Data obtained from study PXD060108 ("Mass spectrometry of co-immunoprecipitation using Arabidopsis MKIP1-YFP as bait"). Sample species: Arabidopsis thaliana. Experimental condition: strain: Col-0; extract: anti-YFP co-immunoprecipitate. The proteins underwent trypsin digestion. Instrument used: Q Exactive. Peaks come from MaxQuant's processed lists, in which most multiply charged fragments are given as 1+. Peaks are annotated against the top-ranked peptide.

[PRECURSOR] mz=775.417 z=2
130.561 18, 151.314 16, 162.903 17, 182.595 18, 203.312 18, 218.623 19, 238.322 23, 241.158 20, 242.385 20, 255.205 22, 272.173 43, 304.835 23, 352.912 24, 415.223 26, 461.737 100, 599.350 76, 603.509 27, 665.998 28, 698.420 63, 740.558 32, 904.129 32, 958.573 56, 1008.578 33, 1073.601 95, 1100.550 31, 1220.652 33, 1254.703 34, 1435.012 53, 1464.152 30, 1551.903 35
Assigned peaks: y2 = 272.173; y5 = 599.350; y6 = 698.420; y8 = 958.573; y9 = 1073.601; y10 = 1220.652
Hits:
1. TDIFDFLVDIVPR	0.99
Modifications: none | Molecular formula: C73H112N16O21 | Backbone bonds with an ion: 6 of 12 | Measured neutral mass: 1548.819 Da | Order not shown by the fragments: T1-I3, F6-L7, D9-V11, P12-R13